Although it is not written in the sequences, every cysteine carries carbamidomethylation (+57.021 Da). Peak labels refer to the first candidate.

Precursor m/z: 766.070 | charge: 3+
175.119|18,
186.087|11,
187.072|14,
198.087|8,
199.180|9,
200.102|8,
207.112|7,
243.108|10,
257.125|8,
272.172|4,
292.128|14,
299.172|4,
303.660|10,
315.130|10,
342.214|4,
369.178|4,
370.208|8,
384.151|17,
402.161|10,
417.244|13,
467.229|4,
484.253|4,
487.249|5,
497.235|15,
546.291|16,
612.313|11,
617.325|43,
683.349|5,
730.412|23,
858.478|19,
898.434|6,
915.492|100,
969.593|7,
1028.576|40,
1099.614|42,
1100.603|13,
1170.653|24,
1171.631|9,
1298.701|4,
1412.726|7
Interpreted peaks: no ion series assigned
Possible sequences: no confident match
Measured neutral mass: 2295.188 Da

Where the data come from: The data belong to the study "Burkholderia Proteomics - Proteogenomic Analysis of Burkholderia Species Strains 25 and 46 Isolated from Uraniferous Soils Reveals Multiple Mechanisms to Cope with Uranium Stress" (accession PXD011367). Sample organism: Burkholderia sp. H5.7(2011). Experimental condition: strain: SRS-46; genome: SAMN08567954; material: cells; treatment: untreated (no uranium); dose: 0 µM uranium; time: 1 day; medium: 4 M medium with 0.04% yeast extract. Digestion was done with trypsin. Spectra from Q Exactive.